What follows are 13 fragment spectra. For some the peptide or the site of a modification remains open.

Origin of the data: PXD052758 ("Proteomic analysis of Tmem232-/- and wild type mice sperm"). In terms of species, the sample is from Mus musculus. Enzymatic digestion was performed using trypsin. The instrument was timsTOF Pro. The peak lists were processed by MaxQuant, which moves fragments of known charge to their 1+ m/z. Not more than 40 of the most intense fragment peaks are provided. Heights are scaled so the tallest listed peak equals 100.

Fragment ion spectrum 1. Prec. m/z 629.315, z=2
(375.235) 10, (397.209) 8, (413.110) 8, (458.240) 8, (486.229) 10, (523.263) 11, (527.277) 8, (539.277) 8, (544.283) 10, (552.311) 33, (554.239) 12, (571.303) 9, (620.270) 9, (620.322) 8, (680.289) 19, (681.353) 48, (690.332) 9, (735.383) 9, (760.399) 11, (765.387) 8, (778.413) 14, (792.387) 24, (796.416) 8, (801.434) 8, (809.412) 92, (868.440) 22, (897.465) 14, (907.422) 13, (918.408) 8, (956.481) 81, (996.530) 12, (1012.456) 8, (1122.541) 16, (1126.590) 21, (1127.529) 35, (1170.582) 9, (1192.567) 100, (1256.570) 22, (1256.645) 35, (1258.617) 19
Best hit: MGIFQETLYR
ID confidence: 0.99
Measured neutral mass: 1256.615 Da
Order not shown by the fragments: G2-I3, T7-R10
Matched peaks:
809.412 y6
956.481 y7
681.353 y5
552.311 y4
792.387 y6-NH3
1126.590 y9

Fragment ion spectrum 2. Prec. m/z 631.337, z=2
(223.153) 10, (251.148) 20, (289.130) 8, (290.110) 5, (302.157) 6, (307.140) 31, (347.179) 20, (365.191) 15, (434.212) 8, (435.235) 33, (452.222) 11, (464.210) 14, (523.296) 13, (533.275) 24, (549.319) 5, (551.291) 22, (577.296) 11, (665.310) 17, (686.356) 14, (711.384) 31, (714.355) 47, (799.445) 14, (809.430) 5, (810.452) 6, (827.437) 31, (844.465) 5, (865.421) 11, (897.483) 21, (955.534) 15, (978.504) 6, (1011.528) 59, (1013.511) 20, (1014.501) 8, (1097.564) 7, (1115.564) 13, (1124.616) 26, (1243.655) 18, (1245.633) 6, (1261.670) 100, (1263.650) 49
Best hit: HLNSVYLKC[Carbamidomethyl]K
ID confidence: 0.99
Measured neutral mass: 1260.659 Da
Order not shown by the fragments: none
Matched peaks:
1261.670 prec
1011.528 y8
714.355 b6
435.235 y3
307.140 y2
711.384 y5
827.437 b7
1124.616 y9
533.275 b5-H2O
551.291 b5
897.483 y7
347.179 b3-H2O
251.148 b2
365.191 b3
955.534 b8
799.445 a7
686.356 a6
464.210 internal NSVY
1115.564 b9
523.296 a5
452.222 b4
223.153 a2
289.130 y2-H2O
434.212 b4-H2O
810.452 y6
809.430 b7-H2O

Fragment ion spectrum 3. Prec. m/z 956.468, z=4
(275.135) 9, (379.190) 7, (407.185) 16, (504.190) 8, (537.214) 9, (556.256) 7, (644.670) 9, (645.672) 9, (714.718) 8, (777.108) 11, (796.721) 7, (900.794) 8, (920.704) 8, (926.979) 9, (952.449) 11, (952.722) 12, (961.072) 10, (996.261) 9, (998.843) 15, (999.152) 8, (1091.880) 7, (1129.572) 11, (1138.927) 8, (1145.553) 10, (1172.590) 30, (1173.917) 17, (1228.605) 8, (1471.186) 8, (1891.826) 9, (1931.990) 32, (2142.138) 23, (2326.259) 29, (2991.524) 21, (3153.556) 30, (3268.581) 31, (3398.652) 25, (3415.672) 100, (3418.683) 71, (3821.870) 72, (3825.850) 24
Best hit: SGYVFDYEYDWAGKPLPTPIGTVHPDVPSQPPHR
ID confidence: 0.60
Measured neutral mass: 3821.843 Da
Matched peaks:
1931.990 y18
1172.590 y31+++
3398.652 y30-H2O
2142.138 y20
2991.524 y27
407.185 b4
1129.572 y10
1891.826 b16
644.670 y18+++
714.718 y20+++

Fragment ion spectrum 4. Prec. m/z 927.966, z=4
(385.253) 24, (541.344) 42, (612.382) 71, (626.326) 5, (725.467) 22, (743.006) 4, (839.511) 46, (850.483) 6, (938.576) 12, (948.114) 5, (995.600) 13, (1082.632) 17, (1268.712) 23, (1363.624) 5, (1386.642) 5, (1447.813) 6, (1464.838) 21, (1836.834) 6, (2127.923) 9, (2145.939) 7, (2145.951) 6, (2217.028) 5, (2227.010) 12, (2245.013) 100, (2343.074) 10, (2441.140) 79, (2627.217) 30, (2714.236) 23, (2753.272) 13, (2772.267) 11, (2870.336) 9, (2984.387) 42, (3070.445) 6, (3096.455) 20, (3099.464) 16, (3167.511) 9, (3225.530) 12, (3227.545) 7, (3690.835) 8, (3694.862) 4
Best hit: LGIHSESC[Carbamidomethyl]HGWVLGEHGDSSVPVWSGVNIAGVPLR
ID confidence: 0.90
Measured neutral mass: 3707.835 Da
Order not shown by the fragments: L1-V12, L13-S20, P22-V23, P33-R35
Matched peaks:
2245.013 b21
2441.140 b23
612.382 y6
839.511 y8
2984.387 b28
541.344 y5
2627.217 b24
385.253 y3
2714.236 b25
1268.712 y12
725.467 y7
1464.838 y14
1082.632 y11
995.600 y10
2753.272 b26-H2O
938.576 y9
2227.010 b21-H2O
3225.530 b31
2127.923 b20-H2O
2870.336 b27
2145.939 b20
1447.813 y14-NH3
2217.028 a21
1363.624 b12
626.326 internal PVWSGV

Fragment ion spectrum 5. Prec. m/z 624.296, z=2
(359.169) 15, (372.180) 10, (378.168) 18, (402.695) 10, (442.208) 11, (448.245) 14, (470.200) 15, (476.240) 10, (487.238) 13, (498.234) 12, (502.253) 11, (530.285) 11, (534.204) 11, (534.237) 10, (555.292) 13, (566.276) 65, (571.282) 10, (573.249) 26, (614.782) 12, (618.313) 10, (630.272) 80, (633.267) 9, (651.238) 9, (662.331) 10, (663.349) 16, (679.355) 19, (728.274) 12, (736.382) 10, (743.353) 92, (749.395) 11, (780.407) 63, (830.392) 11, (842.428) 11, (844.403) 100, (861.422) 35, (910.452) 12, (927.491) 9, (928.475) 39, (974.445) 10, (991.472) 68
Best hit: AGQFTLGNM[Oxidation]HR
ID confidence: 0.99
Measured neutral mass: 1246.577 Da
Order not shown by the fragments: A1-Q3, N8-R11
Matched peaks:
844.403 y7
743.353 y6
630.272 y5
991.472 y8
566.276 y5-CH4SO
780.407 y7-CH4SO
573.249 y4
679.355 y6-CH4SO
487.238 y8-H2O++
372.180 y6++
974.445 y8-NH3
618.313 b6

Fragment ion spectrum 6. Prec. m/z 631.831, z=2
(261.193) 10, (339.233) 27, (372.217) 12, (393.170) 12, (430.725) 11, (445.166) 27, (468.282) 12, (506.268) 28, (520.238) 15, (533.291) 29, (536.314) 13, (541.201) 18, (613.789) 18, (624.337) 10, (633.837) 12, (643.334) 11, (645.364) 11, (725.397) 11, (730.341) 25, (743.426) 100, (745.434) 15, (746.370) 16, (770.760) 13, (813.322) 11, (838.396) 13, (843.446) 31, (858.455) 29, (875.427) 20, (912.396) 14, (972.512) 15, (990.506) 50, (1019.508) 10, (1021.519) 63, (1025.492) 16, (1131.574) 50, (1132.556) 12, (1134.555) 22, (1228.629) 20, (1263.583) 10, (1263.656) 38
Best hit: IQYDPIKEEK
ID confidence: 0.90
Measured neutral mass: 1261.647 Da
Order not shown by the fragments: I1-Q2, Y3-D4, P5-I6, K7-K10
Matched peaks:
743.426 y6
1021.519 y8
533.291 y4
520.238 b4
372.217 y6++
1132.556 y9-NH3
468.282 internal PIKE

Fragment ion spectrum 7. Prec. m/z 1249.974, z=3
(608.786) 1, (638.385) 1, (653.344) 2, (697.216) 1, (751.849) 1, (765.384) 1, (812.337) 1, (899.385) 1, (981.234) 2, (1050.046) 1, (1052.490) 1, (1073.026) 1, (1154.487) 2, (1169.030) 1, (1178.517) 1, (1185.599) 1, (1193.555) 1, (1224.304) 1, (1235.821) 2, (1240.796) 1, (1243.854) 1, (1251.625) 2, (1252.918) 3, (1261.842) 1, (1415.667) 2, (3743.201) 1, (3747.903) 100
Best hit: TKGDTPASAASTGAAQIISAAGDTLSVPAPAVQHEDTIK
ID confidence: 0.60
Measured neutral mass: 3746.900 Da
Matched peaks:
3747.903 prec
1415.667 b16
653.344 y12++
608.786 b14++

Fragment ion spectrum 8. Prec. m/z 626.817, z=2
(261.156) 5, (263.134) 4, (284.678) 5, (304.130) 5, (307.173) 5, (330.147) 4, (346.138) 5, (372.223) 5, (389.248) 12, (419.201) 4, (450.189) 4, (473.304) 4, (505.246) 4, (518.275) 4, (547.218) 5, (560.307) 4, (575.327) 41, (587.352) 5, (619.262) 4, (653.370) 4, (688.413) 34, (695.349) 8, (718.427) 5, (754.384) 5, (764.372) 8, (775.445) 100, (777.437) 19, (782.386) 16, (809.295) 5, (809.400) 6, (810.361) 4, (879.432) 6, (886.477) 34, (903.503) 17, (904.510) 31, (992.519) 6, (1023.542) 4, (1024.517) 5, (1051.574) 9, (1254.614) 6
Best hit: DSFQSLWLTR
ID confidence: 0.99
Measured neutral mass: 1251.619 Da
Order not shown by the fragments: D1-F3, L8-R10
Matched peaks:
775.445 y6
575.327 y4
688.413 y5
886.477 y7-NH3
903.503 y7
389.248 y3
372.223 y3-NH3
547.218 b5-H2O

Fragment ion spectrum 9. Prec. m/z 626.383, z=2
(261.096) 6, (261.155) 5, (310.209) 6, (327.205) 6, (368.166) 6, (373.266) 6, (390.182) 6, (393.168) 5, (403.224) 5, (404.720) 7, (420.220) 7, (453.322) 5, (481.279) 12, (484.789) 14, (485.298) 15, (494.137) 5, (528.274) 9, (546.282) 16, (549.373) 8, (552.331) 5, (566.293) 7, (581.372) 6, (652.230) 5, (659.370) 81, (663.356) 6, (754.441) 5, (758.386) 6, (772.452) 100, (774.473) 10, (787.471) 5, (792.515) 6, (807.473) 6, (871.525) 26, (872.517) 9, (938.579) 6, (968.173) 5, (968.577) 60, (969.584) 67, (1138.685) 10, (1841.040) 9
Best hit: LGLPVLLEELR
ID confidence: 0.99
Measured neutral mass: 1250.751 Da
Order not shown by the fragments: G2-L3, E8-R11
Matched peaks:
772.452 y6
659.370 y5
969.584 y8 isotope
968.577 y8
871.525 y7
546.282 y4
484.789 y8++
1138.685 y10
528.274 y4-H2O
754.441 y6-H2O

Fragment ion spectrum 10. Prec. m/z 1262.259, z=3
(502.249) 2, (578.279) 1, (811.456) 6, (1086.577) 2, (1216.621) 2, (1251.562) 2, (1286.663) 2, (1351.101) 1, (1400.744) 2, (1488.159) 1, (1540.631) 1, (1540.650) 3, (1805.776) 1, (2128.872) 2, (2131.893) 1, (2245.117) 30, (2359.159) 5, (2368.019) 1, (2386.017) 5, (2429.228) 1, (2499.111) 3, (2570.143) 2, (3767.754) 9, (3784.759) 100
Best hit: YEATLEKC[Carbamidomethyl]C[Carbamidomethyl]AEANPPAC[Carbamidomethyl]YGTVLAEFQPLVEEPK
ID confidence: 0.90
Measured neutral mass: 3783.755 Da
Order not shown by the fragments: Y1-L5, E6-A12, P14-A16, C17-Y18, G19-V21, F25-Q26, P27-V29, E30-K33
Matched peaks:
3784.759 prec
2245.117 y20
811.456 y7
2386.017 b21
2359.159 y21
2499.111 b22
1540.650 b13
502.249 y4
2570.143 b23
1286.663 y11
1086.577 y9
2128.872 b18
2368.019 b21-H2O
1805.776 b16
578.279 b5

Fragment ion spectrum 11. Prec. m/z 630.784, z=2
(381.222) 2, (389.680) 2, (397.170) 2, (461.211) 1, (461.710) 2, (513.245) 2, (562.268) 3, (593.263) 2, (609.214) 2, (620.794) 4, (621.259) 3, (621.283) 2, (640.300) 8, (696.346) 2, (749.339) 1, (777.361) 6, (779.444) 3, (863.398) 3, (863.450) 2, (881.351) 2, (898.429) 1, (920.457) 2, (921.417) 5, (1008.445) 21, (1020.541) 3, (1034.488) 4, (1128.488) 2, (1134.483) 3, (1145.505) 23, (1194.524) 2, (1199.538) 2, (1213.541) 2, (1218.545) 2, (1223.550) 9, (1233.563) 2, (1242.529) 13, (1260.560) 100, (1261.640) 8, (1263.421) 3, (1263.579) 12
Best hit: [Gln->pyro-Glu]-QDIGSHQSYSR
ID confidence: 0.90
Measured neutral mass: 1259.553 Da
Order not shown by the fragments: Q1-D2, Q7-R11
Matched peaks:
1260.560 prec
640.300 y5
777.361 y6
921.417 y8
1034.488 y9
621.259 b6
593.263 a6
397.170 b4
461.710 y8++ isotope
461.211 y8++

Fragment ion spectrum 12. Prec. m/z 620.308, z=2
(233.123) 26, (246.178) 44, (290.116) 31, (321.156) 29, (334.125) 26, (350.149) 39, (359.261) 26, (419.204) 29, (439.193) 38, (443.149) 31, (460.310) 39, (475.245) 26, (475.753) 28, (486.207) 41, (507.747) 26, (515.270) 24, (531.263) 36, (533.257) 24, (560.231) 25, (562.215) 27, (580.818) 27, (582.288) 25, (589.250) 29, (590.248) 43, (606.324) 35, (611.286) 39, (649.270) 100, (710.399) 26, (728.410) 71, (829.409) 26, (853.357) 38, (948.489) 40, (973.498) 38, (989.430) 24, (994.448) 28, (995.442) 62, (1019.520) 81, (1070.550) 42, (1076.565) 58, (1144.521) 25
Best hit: YGAGYHMTLVK
ID confidence: 0.99
Measured neutral mass: 1238.601 Da
Order not shown by the fragments: G4-Y5, V10-K11
Matched peaks:
649.270 b6
1019.520 y9
728.410 y6
1076.565 y10
246.178 y2
948.489 y8
460.310 y4
994.448 b9
359.261 y3
710.399 y6-H2O

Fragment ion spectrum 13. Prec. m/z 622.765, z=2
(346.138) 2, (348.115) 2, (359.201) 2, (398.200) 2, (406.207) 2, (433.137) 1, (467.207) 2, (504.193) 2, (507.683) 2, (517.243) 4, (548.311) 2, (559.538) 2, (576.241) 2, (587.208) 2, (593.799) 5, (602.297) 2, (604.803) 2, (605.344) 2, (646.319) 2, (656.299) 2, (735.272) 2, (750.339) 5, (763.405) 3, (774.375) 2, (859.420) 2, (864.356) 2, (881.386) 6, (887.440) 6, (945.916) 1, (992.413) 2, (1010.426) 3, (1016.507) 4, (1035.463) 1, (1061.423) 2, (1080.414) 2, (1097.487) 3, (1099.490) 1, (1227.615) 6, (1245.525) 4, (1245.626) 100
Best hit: FSEMESQMQK
ID confidence: 0.90
Measured neutral mass: 1243.515 Da
Order not shown by the fragments: F1-S2, E5-Q7, M8-K10
Matched peaks:
881.386 y7
750.339 y6
517.243 y4-NH3
1010.426 y8
346.138 b3-H2O
406.207 y3
992.413 y8-H2O
864.356 y7-NH3
1080.414 b9-H2O